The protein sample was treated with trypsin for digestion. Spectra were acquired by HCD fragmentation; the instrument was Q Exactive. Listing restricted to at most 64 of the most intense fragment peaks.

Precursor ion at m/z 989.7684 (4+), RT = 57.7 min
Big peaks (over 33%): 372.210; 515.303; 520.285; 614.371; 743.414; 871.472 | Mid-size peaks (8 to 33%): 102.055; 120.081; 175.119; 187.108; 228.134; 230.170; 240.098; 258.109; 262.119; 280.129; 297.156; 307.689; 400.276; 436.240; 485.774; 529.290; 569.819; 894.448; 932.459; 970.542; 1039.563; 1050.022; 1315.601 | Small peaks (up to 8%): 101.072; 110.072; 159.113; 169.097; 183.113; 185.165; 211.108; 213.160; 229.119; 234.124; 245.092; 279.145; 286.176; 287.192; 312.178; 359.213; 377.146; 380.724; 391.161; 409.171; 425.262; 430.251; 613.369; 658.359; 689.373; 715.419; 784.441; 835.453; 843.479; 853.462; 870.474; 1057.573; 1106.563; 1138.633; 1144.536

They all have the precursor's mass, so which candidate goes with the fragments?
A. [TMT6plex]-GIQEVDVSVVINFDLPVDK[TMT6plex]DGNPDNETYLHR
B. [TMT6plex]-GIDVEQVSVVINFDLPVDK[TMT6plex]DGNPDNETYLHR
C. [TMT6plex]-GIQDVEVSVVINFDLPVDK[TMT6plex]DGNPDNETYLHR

B, that is, [TMT6plex]-GIDVEQVSVVINFDLPVDK[TMT6plex]DGNPDNETYLHR.

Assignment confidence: high
Fragment ions: 175.119 -> y1+; 312.178 -> y2+; 425.262 -> y3+; 689.373 -> y5+; 932.459 -> y7+; 1144.536 -> y9+; 1315.601 -> y11+; 894.448 -> y13++; 1050.022 -> y16++; 1106.563 -> y17++; 287.192 -> b1+; 400.276 -> b2+; 515.303 -> b3+; 614.371 -> b4+; 743.414 -> b5+; 871.472 -> b6+; 970.542 -> b7+; 1057.573 -> b8+; 853.462 -> b6-H2O+; 1039.563 -> b8-H2O+; 1138.633 -> b9-H2O+; 715.419 -> a5+; 843.479 -> a6+; 159.113 -> VS-CO internal; 169.097 -> VS-H2O internal; 185.165 -> VI-CO internal; 187.108 -> VS internal; 213.160 -> VI internal; 228.134 -> QV internal; 229.119 -> ID internal; 234.124 -> NF-CO internal; 240.098 -> EQ-H2O internal; 258.109 -> EQ internal; 262.119 -> NF internal; 286.176 -> VSV internal; 377.146 -> NFD internal; 784.441 -> PVDK[TMT6plex]D internal; 101.072 -> immonium Q; 102.055 -> immonium E; 110.072 -> immonium H; 120.081 -> immonium F; 230.170 -> intact tag